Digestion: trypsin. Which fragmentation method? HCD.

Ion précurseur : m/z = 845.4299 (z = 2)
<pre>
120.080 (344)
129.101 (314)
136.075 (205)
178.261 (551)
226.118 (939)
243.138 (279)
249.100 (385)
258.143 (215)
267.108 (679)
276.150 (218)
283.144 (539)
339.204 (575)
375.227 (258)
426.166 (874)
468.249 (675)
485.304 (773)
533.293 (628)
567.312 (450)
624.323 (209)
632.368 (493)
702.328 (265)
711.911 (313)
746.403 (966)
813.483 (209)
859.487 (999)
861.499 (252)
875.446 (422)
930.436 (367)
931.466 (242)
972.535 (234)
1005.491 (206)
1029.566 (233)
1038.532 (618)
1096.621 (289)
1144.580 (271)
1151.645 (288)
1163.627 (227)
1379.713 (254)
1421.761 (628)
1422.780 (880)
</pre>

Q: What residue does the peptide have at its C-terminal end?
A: Lysine, written K.

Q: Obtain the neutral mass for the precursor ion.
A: Computed: 1688.845 Da. Method: (m/z − 1.00728) × 2.

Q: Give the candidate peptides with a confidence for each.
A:
1. FYDLLYENFPQIK 99%

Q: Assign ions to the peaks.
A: y6 at 746.403, b3 at 426.166, y4 at 485.304, y8 at 1038.532, a2 at 283.144, y5 at 632.368, y9-H2O++ at 567.312, y7 at 875.446, Imm-F at 120.080, y1-H2O at 129.101, y11 at 1379.713, y10-NH3++ at 624.323, Imm-Y at 136.075

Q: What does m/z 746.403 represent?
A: The peak at m/z 746.403 is assigned to y6, which represents the last 6 residues (NFPQIK), charge 1+.

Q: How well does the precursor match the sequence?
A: m/z calculated: 845.4298. Resulting error: +0.1 ppm.

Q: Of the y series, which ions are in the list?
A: y4, y5, y6, y7, y8 and y11.